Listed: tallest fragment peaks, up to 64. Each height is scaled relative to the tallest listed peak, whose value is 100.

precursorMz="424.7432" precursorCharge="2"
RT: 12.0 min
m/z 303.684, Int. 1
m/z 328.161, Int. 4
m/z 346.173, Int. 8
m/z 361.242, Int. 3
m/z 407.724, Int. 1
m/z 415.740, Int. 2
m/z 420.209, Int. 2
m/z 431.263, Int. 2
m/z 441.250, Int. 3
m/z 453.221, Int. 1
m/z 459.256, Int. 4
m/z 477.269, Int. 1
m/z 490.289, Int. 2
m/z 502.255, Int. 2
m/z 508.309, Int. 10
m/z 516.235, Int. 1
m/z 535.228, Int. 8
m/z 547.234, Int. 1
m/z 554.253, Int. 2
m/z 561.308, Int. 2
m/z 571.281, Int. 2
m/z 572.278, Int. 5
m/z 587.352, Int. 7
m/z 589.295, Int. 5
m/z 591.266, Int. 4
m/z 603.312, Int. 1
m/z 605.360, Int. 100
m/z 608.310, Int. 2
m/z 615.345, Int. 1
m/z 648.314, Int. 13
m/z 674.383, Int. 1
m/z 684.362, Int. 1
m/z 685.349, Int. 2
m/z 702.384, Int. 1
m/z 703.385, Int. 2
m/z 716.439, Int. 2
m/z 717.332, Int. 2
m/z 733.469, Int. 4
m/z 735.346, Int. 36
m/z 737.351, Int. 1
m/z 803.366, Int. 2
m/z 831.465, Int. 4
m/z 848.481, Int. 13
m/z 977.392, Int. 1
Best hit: DKPFTIK
Estimated confidence: 0.99
Monoisotopic mass: 847.4804 Da
Intensity explained: 62%
Source protein: Rho GDP-dissociation inhibitor (PDIGIT_LOCUS1896, A0A9W4U5P2)
Position in protein: 122-128
Order not fixed by the main ion series: D1-K2
Labelled peaks:
y3+ +TIK 361.242
y4+ +F 508.309
y5+ +P 605.360
b5+ 589.295
b6+ +I 702.384
y5-H2O+ 587.352
y6-NH3+ 716.439
b5-H2O+ 571.281
b5-NH3+ 572.278
b6-H2O+ 684.362
b6-NH3+ 685.349
a6+ 674.383
p-H2O++ 415.740
p+ 848.481
int PFT-H2O 328.161
int PFT 346.173
int PFTI 459.256

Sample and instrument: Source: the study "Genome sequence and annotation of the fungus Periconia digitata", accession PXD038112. Sample source (organism): Periconia digitata. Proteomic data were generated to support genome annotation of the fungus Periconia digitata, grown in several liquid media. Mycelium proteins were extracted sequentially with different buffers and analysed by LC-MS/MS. Conditions of this sample: strain: Y3 (CNCM I-4278); material: mycelium. Proteolysis was carried out with trypsin. These spectra were measured on timsTOF Pro.